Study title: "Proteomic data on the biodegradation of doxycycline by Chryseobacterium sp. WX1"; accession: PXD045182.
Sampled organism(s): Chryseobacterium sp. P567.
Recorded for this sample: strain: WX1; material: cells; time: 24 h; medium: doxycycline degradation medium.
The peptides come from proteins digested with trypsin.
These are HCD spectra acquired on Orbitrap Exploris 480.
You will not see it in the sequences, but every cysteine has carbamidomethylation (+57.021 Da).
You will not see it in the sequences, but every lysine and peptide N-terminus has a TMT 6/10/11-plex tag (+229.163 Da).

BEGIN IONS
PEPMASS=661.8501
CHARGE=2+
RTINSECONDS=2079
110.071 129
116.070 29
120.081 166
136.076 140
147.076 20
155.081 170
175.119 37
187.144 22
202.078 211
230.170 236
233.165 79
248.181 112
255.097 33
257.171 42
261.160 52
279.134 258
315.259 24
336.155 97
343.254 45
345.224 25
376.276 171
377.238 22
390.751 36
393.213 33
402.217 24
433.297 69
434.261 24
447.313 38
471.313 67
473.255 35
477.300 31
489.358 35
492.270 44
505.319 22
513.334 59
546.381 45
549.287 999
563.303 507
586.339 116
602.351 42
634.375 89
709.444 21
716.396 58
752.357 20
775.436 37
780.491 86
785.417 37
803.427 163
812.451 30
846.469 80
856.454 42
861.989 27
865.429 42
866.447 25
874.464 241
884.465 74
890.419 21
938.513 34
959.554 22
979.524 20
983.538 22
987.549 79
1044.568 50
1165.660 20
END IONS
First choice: IQMNSAIGPY
Probability correct: 0.99
Chemical formula: C56[13C]4H96N13[15N]O17S
Monoisotopic mass: 1321.6903 Da
Precursor mass error: -3.5 ppm
Matched intensity: 30%
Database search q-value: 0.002
Termini: one end was not made by the enzyme
Stretches of unproven order: P9-Y10
Peak labels: 136.076 -> imm. Y; 230.170 -> intact tag; 279.134 -> y2; 315.259 -> a1; 336.155 -> y3; 343.254 -> b1; 471.313 -> b2; 602.351 -> b3; 716.396 -> b4; 775.436 -> a5; 785.417 -> b5-H2O; 803.427 -> b5; 846.469 -> a6; 856.454 -> b6-H2O; 874.464 -> b6; 959.554 -> a7; 987.549 -> b7; 1044.568 -> b8